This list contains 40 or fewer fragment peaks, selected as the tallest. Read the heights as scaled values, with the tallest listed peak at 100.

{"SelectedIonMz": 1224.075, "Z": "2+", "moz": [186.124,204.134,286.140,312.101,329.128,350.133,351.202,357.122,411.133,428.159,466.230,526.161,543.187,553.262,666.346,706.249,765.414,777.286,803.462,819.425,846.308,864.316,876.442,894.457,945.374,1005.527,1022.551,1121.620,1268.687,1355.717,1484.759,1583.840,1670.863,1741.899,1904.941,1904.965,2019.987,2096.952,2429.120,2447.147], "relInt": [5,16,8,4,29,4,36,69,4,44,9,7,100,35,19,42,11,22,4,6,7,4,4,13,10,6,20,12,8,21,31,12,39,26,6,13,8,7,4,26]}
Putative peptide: C(+57.02)N(-17.03)VADYASVESFVKEVISDFGK
Reliability: moderate, 75%
Neutral mass: 2446.135 Da
Peak annotations: 204.13 -> y2, 351.20 -> y3, 466.23 -> y4, 553.26 -> y5, 666.35 -> y6, 765.41 -> y7, 894.46 -> y8, 1022.55 -> y9, 1121.62 -> y10, 1268.69 -> y11, 1355.72 -> y12, 1484.76 -> y13, 1583.84 -> y14, 1670.86 -> y15, 1741.90 -> y16, 1904.97 -> y17, 2019.99 -> y18, 357.12 -> b3, 428.16 -> b4, 543.19 -> b5, 706.25 -> b6, 777.29 -> b7, 864.32 -> b8, 2096.95 -> b19, 186.12 -> y2-H2O, 876.44 -> y8-H2O, 1005.53 -> y9-NH3, 411.13 -> b4-NH3, 526.16 -> b5-NH3, 846.31 -> b8-H2O, 945.37 -> b9-H2O, 329.13 -> a3, 2447.15 -> precursor, 286.14 -> VAD internal, 350.13 -> ADY internal

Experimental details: Taxon: Verticillium dahliae JR2. Conditions of this sample: strain: JR2; material: mycelium; medium: potato dextrose medium; time: 5 days growth; extract: GFP-Trap pull-down eluate. For digestion, trypsin was used. Note that the instrument was Q Exactive HF. Fragment peaks have been charge-reduced to 1+ wherever their charge could be determined.